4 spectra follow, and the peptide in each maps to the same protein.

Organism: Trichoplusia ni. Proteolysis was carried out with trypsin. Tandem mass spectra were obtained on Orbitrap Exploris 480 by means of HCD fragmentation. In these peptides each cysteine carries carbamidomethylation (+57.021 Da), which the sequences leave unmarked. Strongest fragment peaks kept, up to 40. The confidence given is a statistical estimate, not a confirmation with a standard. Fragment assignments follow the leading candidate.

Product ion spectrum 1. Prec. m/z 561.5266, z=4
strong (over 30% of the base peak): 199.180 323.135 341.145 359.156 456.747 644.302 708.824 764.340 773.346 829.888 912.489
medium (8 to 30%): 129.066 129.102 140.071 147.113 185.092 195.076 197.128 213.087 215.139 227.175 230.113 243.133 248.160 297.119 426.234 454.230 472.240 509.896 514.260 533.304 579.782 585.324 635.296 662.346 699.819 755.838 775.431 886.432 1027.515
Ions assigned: 773.346: y12++, 341.145: b3-H2O, 708.824: y11++, 829.888: y13++, 199.180: internal-IL-CO, 764.340: y12-H2O++, 912.489: y7, 456.747: y7++, 359.156: b3, 644.302: y10++, 579.782: y9++, 699.819: y11-H2O++, 472.240: b4, 775.431: y6, 662.346: y5, 248.160: y2, 454.230: b4-H2O, 886.432: y14++, 213.087: b2-H2O, 227.175: internal-IL, 243.133: internal-LE, 635.296: y10-H2O++, 215.139: internal-LE-CO, 1027.515: y8, 129.102: y1-H2O, 533.304: y4, 514.260: y8++, 230.113: internal-TQ, 147.113: y1, 585.324: b5
Match: ETQILLEEEMDHIERETK
Match probability: 0.99

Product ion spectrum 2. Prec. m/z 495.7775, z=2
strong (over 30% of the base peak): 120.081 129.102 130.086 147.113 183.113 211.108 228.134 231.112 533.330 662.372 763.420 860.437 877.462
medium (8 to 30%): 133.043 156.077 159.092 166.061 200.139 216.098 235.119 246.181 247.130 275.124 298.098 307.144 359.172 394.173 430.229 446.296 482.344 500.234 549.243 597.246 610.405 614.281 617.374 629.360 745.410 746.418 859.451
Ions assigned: 763.420: y7, 533.330: y5, 877.462: y8, 147.113: y1, 129.102: y1-H2O, 860.437: y8-NH3, 228.134: b2, 211.108: b2-NH3, 130.086: y1-NH3, 662.372: y6, 246.181: y2, 859.451: y8-H2O, 430.229: y8-H2O++, 216.098: internal-NT, 200.139: a2, 446.296: y4, 614.281: b6-H2O, 745.410: y7-H2O
Match: LNTESSLVK
Match probability: 0.99

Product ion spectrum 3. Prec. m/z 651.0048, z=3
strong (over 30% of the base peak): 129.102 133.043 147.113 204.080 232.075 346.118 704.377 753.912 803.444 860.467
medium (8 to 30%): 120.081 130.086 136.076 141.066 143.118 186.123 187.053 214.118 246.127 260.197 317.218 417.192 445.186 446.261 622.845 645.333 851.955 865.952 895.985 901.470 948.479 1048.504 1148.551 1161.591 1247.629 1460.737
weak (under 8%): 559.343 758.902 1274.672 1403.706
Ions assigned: 204.080: a2, 753.912: y13++, 860.467: y15++, 704.377: y12++, 232.075: b2, 133.043: a1, 147.113: y1, 346.118: b3, 129.102: y1-H2O, 803.444: y14++, 317.218: y3, 130.086: y1-NH3, 895.985: y16++, 446.261: y4, 136.076: Y immonium, 445.186: b4, 851.955: y15-NH3++, 186.123: internal-NV-CO, 260.197: y2, 622.845: y11++, 645.333: prec-NH3+++, 417.192: a4, 214.118: internal-NV, 559.343: y5
Match: CANVVYSRAEELIEGIK
Match probability: 0.99

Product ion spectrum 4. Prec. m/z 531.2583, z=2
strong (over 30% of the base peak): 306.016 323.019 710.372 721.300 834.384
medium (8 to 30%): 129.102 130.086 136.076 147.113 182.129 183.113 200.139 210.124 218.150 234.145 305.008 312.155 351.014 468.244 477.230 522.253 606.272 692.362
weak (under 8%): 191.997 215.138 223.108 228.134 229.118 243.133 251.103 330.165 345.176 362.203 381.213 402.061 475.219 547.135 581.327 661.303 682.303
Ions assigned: 834.384: y7, 721.300: y6, 147.113: y1, 200.139: a2, 129.102: y1-H2O, 522.253: prec-H2O++, 606.272: y5, 130.086: y1-NH3, 477.230: y4, 234.145: y2, 210.124: b2-H2O, 682.303: b6-H2O, 345.176: y3-NH3, 228.134: b2, 362.203: y3
Match: QVLDEDQSK
Match probability: 0.99

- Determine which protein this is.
  Uncharacterized protein LOC113502290 isoform X1 (LOC113502290, A0A7E5WHH4).